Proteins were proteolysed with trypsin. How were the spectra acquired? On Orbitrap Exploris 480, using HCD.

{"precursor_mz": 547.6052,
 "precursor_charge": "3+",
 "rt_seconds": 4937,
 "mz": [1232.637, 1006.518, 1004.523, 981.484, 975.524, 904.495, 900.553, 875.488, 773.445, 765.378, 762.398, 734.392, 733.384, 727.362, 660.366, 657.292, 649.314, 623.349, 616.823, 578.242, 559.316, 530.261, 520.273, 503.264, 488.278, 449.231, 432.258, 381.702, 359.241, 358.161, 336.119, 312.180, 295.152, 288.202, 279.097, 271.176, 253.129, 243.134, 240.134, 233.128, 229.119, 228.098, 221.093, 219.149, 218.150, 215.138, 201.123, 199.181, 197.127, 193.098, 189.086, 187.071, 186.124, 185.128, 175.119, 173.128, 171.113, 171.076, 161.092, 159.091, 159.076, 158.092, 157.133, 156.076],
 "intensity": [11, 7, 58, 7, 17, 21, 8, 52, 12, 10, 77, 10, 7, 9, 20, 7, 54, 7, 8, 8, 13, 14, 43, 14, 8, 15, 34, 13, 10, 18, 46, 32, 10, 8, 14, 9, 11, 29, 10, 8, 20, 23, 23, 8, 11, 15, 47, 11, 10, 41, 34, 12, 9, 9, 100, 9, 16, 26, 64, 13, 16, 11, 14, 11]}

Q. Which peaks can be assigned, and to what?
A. 175.12 (y1 +R) | 312.18 (y2 +H) | 449.23 (y3 +H) | 520.27 (y4 +A) | 649.31 (y5 +E) | 762.40 (y6 +I) | 381.70 (y6++) | 875.49 (y7 +I) | 1004.52 (y8 +E) | 559.32 (y9++ +I) | 1232.64 (y10 +D) | 616.82 (y10++) | 189.09 (b2 +ST) | 158.09 (y1-NH3) | 295.15 (y2-NH3) | 171.08 (b2-H2O) | 228.10 (b3-H2O) | 161.09 (a2) | 159.08 (int. TG) | 193.10 (int. GY-CO) | 201.12 (int. DI-CO) | 215.14 (int. IE-CO) | 221.09 (int. GY) | 229.12 (int. DI) | 243.13 (int. IE) | 279.10 (int. YD) | 336.12 (int. GYD) | 358.16 (int. DIE)

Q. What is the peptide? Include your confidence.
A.
* STGYDIEIIEAHHR (very high, 99%)

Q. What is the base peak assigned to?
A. The ion at m/z 175.119 is y1, corresponding to the last residue (R), charge 1+.

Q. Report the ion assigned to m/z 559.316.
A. Peak at m/z 559.316, assigned y9++: the last 9 residues (IEIIEAHHR), charge 2+.

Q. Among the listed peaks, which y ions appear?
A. y1, y2, y3, y4, y5, y6, y7, y8, y9 and y10.